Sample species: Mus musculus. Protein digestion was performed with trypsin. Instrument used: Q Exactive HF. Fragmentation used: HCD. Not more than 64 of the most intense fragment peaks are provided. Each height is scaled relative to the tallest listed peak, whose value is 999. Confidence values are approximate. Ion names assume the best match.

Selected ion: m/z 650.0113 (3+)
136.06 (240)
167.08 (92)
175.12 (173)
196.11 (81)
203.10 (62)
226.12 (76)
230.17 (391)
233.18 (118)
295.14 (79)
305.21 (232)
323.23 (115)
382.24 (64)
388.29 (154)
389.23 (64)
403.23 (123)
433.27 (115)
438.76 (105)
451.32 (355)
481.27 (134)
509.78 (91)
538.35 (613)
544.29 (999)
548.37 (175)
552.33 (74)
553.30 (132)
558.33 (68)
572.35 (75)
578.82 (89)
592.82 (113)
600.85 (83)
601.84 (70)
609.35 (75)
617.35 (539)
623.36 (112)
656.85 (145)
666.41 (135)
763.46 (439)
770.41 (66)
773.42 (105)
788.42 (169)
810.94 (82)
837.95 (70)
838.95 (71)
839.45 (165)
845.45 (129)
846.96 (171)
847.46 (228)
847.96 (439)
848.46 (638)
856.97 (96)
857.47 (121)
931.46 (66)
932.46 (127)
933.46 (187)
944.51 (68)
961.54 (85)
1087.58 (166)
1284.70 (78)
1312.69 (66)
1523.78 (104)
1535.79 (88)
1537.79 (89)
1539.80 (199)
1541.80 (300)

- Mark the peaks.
    451.32 y1
  538.35 y2
  666.41 y3
  763.46 y4
  382.24 y4++
  433.27 b1
  403.23 b4++
  961.54 b6
  481.27 b6++
  509.78 b7++
  572.35 b2-NH3
  788.42 b4-NH3
  944.51 b6-NH3
  1087.58 b8-H3PO4
  544.29 b8-H3PO4++
  592.82 b9-H3PO4++
  1312.69 b10-H3PO4
  656.85 b10-H3PO4++
  617.35 p-H3PO4+++
  226.12 int(PQ)
  305.21 intact tag

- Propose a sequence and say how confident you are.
  1) (tmtpro)-QRESVGGS(ph)PQSK(tmtpro) (0.99)

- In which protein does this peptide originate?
  Dematin (Dmtn, Q9WV69), residues 149 to 160.

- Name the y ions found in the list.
  y1, y2, y3 and y4.

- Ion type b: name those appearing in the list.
  b1, b4, b6 and b7.